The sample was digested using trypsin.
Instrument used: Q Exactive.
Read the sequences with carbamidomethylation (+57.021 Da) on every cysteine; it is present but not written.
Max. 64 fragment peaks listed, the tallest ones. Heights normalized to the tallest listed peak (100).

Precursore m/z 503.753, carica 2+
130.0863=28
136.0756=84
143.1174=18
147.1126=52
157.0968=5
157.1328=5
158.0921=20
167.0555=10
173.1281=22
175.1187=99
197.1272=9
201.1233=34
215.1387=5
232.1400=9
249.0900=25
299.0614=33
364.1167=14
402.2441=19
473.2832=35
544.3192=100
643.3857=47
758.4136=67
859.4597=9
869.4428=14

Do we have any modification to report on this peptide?
Yep: oxidation on M1.

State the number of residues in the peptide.
It contains 10 residues.

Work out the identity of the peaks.
y1 +R 175.1187, y2 +G 232.1400, y4 +AV 402.2441, y5 +A 473.2832, y6 +A 544.3192, y7 +V 643.3857, y8 +D 758.4136, y9 +T 859.4597, b2 +M[Oxidation]T 249.0900, b3 +D 364.1167, y1-17 158.0921, int(VG) 157.0968

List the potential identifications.
M[Oxidation]TDVAAAVGR (99%)

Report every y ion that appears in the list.
y1, y2, y4, y5, y6, y7, y8 and y9.

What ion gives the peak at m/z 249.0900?
The m/z 249.0900 peak is b2, meaning the first 2 residues (MT), charge 1+.